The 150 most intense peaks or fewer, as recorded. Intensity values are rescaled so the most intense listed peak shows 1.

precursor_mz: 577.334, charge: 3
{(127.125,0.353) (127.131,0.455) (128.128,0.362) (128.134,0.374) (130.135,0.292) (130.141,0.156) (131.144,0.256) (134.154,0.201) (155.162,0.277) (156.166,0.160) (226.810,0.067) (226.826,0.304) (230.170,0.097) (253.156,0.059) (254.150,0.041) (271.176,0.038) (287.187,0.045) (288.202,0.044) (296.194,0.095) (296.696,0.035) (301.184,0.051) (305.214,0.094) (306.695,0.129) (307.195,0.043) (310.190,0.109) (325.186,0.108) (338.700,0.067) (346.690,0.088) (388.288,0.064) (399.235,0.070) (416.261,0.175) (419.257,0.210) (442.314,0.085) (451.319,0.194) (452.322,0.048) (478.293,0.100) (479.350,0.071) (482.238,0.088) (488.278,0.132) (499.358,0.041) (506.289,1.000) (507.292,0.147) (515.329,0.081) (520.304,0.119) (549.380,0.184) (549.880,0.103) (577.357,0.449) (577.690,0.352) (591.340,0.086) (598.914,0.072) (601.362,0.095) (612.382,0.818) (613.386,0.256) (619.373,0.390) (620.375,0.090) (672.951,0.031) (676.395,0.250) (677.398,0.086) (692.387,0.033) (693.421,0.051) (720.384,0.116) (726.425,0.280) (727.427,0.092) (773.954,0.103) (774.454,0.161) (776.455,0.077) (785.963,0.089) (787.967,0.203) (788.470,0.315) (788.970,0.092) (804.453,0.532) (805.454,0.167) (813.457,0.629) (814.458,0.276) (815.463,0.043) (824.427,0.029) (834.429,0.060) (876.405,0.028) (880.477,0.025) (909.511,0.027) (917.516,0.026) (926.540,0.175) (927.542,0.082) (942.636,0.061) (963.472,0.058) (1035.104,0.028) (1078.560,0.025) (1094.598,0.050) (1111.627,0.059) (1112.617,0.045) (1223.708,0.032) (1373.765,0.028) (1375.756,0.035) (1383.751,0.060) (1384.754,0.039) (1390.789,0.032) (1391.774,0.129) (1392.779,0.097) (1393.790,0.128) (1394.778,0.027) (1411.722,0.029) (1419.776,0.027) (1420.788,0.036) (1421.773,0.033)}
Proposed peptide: [+304.2071]-NSIGQLSNPVQIR, probability 99%
Molecular formula: C68[13C]7H129N21[15N]2O23; Theoretical neutral mass: 1728.9807 Da; Bonds covered: 11 of 12; Organism: Bdellovibrio bacteriovorus; Precursor neutral mass: 1728.980 Da; Order not shown by the fragments: I12-R13
Matched peaks: 127.125: tag reporter, 127.131: tag reporter, 128.128: tag reporter, 128.134: tag reporter, 130.135: tag reporter, 130.141: tag reporter, 131.144: tag reporter, 134.154: tag reporter, 271.176: y(2)-NH3, 288.202: y(2), 305.214: whole tag, 306.695: y(5) 2+, 307.195: y(5) 2+ 13C, 325.186: internal PVQ, 399.235: y(3)-NH3, 416.261: y(3), 419.257: b(1), 478.293: a(2), 488.278: b(2)-H2O, 506.289: b(2), 507.292: b(2) 13C, 515.329: y(4), 601.362: b(3)-H2O, 612.382: y(5), 613.386: y(5) 13C, 619.373: b(3), 620.375: b(3) 13C, 676.395: b(4), 677.398: b(4) 13C, 726.425: y(6), 727.427: y(6) 13C, 776.455: a(5), 804.453: b(5), 805.454: b(5) 13C, 813.457: y(7), 814.458: y(7) 13C, 815.463: y(7) 13C2, 909.511: y(8)-NH3, 926.540: y(8), 927.542: y(8) 13C, 1094.598: y(10)-NH3, 1111.627: y(10)
Likely interfering peptide: [+304.2071]-TNAENEFVTIK[+304.2071]K[+304.2071] (4+, m/z 577.34): 451.319: y(1), 520.304: b(2), 591.340: b(3), 720.384: b(4), 834.429: b(5), 963.472: b(6)

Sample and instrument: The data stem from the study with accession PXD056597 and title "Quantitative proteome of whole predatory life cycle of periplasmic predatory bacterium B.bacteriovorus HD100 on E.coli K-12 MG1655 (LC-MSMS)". The sample derives from Bdellovibrio bacteriovorus HD100. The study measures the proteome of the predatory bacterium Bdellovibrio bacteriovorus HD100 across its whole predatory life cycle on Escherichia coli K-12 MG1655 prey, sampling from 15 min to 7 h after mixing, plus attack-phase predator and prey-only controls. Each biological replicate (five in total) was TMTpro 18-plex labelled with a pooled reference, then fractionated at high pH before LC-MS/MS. Conditions of this sample: strain: HD100 and K-12 MG1655; material: cell pellet; genotype: wild type; medium: Ca/HEPES buffer. Cleaved with trypsin. Note that the instrument was Orbitrap Fusion Lumos.